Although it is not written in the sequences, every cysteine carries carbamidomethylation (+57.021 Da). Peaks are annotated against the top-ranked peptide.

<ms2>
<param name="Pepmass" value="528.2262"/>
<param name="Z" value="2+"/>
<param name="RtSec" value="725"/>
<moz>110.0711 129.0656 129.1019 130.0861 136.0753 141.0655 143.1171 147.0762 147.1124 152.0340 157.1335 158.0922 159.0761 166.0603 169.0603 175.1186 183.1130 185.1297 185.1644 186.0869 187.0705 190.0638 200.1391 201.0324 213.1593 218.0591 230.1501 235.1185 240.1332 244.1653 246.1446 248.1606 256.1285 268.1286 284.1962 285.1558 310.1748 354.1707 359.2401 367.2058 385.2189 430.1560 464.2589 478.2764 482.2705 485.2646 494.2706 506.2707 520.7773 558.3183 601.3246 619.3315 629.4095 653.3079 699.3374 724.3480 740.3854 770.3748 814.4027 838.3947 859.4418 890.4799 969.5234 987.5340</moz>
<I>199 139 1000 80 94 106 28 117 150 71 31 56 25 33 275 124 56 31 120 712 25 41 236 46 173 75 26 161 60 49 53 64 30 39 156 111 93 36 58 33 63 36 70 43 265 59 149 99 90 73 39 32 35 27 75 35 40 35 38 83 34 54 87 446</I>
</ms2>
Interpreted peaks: [(129.1019, "y1-H2O"), (130.0861, "y1-NH3"), (136.0753, "Imm-Y"), (147.1124, "y1"), (190.0638, "a2"), (218.0591, "b2"), (310.1748, "y2"), (653.3079, "y5"), (724.3480, "y6"), (838.3947, "y7")]
Potential peptides:
1) GCNADEVYK - 90%
PTMs: only the fixed ones
Calculated mass: 1054.4390 Da
Mass error: -1.1 ppm
Bonds covered: 5 of 8
Neutral mass: 1054.438 Da
Stretches of unproven order: G1-C2, D5-V7

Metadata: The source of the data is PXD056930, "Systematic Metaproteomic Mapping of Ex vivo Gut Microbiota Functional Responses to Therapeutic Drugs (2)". Ex vivo fecal microbiota cultured with drugs; proteins trypsin-digested; label-free nanoLC-MS/MS on C18 tip column, 1 h gradient, Orbitrap Exploris 480, DDA top-15 HCD. Sample details: organism: human gut metagenome; material: feces (ex vivo cultured gut microbiota). The proteins had been digested by trypsin. Mass spectrometer Orbitrap Exploris 480, fragmentation HCD.